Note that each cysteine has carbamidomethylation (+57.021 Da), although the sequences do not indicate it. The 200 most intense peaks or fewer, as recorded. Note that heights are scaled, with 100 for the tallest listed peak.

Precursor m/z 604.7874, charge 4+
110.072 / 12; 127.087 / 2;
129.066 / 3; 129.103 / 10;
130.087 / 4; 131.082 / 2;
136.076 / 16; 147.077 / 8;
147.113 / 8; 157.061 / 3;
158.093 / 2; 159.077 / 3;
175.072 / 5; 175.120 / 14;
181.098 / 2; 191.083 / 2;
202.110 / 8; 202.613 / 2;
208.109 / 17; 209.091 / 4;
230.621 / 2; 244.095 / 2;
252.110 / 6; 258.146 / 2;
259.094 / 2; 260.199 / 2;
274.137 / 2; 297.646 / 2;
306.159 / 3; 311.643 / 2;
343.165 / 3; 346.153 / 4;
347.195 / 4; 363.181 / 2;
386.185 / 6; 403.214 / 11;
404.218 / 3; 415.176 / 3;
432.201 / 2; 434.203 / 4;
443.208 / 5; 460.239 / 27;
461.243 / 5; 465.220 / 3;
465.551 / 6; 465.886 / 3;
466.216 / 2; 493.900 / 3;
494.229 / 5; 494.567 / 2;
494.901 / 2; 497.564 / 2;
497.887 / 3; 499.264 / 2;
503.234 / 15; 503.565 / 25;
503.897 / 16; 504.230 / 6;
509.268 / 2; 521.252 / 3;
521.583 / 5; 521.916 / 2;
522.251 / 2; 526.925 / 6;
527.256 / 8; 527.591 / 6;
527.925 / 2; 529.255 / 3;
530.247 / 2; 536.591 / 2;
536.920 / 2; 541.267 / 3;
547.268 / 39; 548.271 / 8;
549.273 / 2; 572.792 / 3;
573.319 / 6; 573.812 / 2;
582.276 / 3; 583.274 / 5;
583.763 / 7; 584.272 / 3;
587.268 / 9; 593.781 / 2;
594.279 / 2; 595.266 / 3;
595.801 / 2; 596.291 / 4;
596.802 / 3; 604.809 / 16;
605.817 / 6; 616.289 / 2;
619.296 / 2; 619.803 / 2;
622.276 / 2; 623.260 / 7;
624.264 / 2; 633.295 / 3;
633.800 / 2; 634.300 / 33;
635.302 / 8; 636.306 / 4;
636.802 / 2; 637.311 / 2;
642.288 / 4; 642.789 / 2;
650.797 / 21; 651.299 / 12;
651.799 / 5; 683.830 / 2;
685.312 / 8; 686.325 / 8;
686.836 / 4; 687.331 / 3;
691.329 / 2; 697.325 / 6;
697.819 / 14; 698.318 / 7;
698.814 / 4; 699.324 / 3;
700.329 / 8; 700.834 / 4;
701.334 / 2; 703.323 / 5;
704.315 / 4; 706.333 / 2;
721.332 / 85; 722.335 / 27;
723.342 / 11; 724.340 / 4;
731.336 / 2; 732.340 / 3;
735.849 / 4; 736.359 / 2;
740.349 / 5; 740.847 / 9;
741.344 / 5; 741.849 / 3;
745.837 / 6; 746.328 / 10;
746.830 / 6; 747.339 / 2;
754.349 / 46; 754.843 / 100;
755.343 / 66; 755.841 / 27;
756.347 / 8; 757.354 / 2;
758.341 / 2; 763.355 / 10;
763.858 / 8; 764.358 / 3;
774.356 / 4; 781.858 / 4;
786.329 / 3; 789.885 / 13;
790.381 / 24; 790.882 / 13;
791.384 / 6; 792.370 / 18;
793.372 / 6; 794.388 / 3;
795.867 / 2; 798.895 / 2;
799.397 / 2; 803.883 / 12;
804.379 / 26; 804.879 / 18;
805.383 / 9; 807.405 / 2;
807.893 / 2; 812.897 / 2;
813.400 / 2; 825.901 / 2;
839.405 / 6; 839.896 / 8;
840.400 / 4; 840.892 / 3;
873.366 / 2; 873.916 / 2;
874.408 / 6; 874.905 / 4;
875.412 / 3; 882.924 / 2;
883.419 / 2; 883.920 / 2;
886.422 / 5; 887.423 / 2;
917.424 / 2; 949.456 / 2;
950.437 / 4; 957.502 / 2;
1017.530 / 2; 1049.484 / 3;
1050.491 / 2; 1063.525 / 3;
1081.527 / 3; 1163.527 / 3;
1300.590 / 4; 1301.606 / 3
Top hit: QPHNYYSHRVENVASSSGPMR
Reliability: high, 99%
Close rivals: none
Mods: none; Chemical formula: C102H154N34O33S; Calculated monoisotopic mass: 2415.1138 Da; Precursor mass error: +2.8 ppm; Matched intensity: 66%; Backbone bonds with an ion: 12 of 20; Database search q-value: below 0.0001; Protein's organism: Homo sapiens; Residues the ladder does not order: Q1-H3, N4-Y6, S7-E11
Fragment annotation: 754.84: b12-NH3^2; 721.33: y7; 755.34: b12-NH3^2 isotope; 754.35: b12-H2O^2; 547.27: y5; 634.30: y6; 460.24: y4; 755.84: b12-NH3^2 2nd isotope; 722.34: y7 isotope; 804.38: b13-NH3^2; 792.37: y8; 804.88: b13-NH3^2 isotope; 208.11: b2-H2O; 136.08: immonium Y; 503.23: y10^2; 697.82: b11-NH3^2; 175.12: y1; 110.07: immonium H; 803.88: b13-H2O^2; 403.21: y3; 723.34: y7 2nd isotope; 763.36: b12^2; 805.38: b13-NH3^2 2nd isotope; 548.27: y5 isotope; 202.11: y3^2; 839.90: b14-NH3^2; 147.08: internal-SS-CO; 756.35: b12-NH3^2 3rd isotope; 635.30: y6 isotope; 685.31: y18^3; 763.86: b12^2 isotope; 698.32: b11-NH3^2 isotope; 623.26: b5-NH3; 583.76: b9-NH3^2; 386.19: y3-NH3; 697.33: b11-H2O^2; 252.11: internal-HN; 793.37: y8 isotope; 839.41: b14-H2O^2; 874.41: y9-NH3; 703.32: y7-H2O; 461.24: y4 isotope; 175.07: internal-SS; 443.21: y4-NH3; 494.23: y10-H2O^2; 583.27: b9-H2O^2; 774.36: y8-H2O; 636.31: y6 2nd isotope; 346.15: b3-NH3; 686.84: y13-NH3^2; 840.40: b14-NH3^2 isotope; 704.32: y7-NH3; 724.34: y7 3rd isotope; 209.09: b2-NH3; 698.81: b11-NH3^2 2nd isotope; 764.36: b12^2 2nd isotope; 786.33: b6-NH3; 157.06: internal-SS-H2O; 875.41: y9-NH3 isotope; 306.16: y2; 633.30: b10-NH3^2; 343.17: internal-VEN; 404.22: y3 isotope; 159.08: internal-AS; 415.18: internal-HNY; 529.26: y5-H2O; 812.90: b13^2; 633.80: b10-NH3^2 isotope; 258.15: internal-VAS; 807.41: y15^2; 549.27: y5 2nd isotope; 813.40: b13^2 isotope; 799.40: y15-NH3^2 isotope; 616.29: y6-H2O; 882.92: b15-H2O^2; 873.37: b7-NH3; 530.25: y5-NH3; 706.33: b11^2; 499.26: internal-RVEN; 363.18: b3; 230.62: y4^2; 637.31: y6 3rd isotope; 202.61: y3^2 isotope; 798.90: y15-NH3^2; 883.42: b15-H2O^2 isotope; 131.08: internal-AS-CO; 624.26: b5-NH3 isotope; 244.10: internal-EN; 622.28: b5-H2O; 274.14: y5^2; 883.92: b15-H2O^2 2nd isotope; 311.64: b5-H2O^2; 158.09: y1-NH3

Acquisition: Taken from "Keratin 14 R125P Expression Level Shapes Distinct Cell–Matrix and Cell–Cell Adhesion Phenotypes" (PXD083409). Organism(s): Homo sapiens. Conditions of this sample: material: integrin adhesion complexes from keratinocytes; time: 72 h culture; extract: DTBP-crosslinked integrin adhesion complex isolation, in-gel trypsin digestion. The digesting enzyme was trypsin. The measurements were made on Q Exactive HF.